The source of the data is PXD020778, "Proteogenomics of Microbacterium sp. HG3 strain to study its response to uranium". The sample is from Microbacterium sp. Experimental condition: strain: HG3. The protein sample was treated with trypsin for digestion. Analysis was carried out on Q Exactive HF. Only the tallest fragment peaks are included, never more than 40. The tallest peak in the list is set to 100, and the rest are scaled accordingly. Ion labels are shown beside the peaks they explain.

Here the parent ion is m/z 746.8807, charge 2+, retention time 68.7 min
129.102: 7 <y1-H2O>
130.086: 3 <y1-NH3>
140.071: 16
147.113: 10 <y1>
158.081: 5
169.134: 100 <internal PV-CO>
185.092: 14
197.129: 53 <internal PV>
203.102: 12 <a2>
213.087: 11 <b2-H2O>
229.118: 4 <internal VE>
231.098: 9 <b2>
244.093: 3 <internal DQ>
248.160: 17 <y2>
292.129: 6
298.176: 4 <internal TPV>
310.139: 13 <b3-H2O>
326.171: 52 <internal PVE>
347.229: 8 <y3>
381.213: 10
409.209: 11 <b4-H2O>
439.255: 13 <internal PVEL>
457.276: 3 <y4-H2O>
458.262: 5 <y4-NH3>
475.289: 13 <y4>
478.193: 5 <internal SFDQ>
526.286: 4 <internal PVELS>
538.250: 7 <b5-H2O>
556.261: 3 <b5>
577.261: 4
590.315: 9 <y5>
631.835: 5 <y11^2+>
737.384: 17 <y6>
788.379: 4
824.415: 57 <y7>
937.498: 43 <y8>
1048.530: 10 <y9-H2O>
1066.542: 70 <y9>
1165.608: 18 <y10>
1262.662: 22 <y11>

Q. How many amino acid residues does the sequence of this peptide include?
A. Number of residues: 13.

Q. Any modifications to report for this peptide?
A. No, nothing to report.

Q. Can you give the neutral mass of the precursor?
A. Evaluating 2 × (m/z − 1.00728) gives 1491.747 Da.

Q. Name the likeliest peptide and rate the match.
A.
1. ETPVELSFDQVTK - 0.99

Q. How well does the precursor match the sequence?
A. Theory gives m/z 746.8801; the error is then +0.8 ppm.

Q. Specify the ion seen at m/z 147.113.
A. That peak, m/z 147.113, is y1: the last residue (K), charge 1+.